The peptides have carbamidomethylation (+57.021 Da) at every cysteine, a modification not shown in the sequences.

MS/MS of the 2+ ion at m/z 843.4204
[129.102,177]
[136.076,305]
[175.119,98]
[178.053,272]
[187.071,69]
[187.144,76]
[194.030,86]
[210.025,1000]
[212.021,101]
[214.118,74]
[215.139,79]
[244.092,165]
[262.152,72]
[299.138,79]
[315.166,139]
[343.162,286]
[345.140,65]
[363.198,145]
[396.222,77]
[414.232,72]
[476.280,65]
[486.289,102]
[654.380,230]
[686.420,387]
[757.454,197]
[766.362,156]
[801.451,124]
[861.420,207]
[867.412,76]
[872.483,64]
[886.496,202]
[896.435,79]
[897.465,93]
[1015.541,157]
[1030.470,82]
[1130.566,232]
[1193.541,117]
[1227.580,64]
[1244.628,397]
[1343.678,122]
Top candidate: VGGEVNDEEAPLITSR (prob. 0.99)
Mods: none; Calculated mass: 1684.8268 Da; Precursor mass error: -0.3 ppm; Explained intensity: 44%; Bonds covered: 11 of 15; Protein match: Probable sugar phosphate/phosphate translocator At3g17430 (At3g17430, Q9LRP2); Protein positions: 346-361; Protein's organism: Arabidopsis thaliana; Residues the ladder does not order: V1-G3, V5-N6, P11-L12
Explained peaks:
- 686.420: y6
- 343.162: b4
- 1130.566: y10
- 886.496: y8
- 757.454: y7
- 129.102: a2
- 244.092: internal GGE
- 1015.541: y9
- 363.198: y3
- 315.166: a4
- 1343.678: y12
- 1193.541: b12-NH3
- 175.119: y1
- 215.139: internal IT
- 187.144: internal IT-CO
- 214.118: b3
- 262.152: y2
- 187.071: internal GE
- 476.280: y4
- 1227.580: y11-NH3

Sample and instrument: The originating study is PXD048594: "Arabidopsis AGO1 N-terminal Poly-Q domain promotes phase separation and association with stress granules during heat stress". The sample was obtained from Arabidopsis thaliana. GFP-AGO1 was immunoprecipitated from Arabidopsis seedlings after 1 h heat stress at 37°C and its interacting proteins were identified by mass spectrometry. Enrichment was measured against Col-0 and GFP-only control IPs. Experimental condition: material: seedlings, GFP immunoprecipitate. Proteins were cut into peptides with trypsin. The experiment used Q Exactive Plus as its mass spectrometer.